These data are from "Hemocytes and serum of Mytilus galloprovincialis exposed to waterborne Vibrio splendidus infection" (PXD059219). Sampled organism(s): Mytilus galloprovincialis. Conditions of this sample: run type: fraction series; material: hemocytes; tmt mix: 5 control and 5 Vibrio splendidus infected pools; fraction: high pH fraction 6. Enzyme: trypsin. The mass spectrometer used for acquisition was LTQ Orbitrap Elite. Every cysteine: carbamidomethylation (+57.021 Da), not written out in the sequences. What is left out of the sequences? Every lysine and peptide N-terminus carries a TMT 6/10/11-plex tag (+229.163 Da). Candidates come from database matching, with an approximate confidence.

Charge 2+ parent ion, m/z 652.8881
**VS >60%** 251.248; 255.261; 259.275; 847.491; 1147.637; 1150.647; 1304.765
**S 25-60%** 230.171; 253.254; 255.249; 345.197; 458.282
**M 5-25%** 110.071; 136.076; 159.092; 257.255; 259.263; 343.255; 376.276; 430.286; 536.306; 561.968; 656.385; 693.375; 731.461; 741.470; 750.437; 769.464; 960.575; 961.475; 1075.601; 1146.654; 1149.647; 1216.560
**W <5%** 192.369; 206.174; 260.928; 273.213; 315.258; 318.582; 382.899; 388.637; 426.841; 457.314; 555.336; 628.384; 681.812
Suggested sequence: DLPTLCK
Match confidence: very strong, 99%
Modified residues: only the fixed ones; Formula: C52[13C]8H103N11[15N]2O16S; Calculated monoisotopic mass: 1303.7576 Da; Backbone bonds with an ion: 6 of 6; Organism: Mytilus galloprovincialis; Measured neutral mass: 1303.762 Da
Peak assignments: 230.171 tag ion, 345.197 b1, 376.276 y1, 430.286 a2, 458.282 b2, 536.306 y2, 555.336 b3, 628.384 a4, 656.385 b4, 741.470 a5, 750.437 y4, 769.464 b5, 847.491 y5, 960.575 y6, 1304.765 parent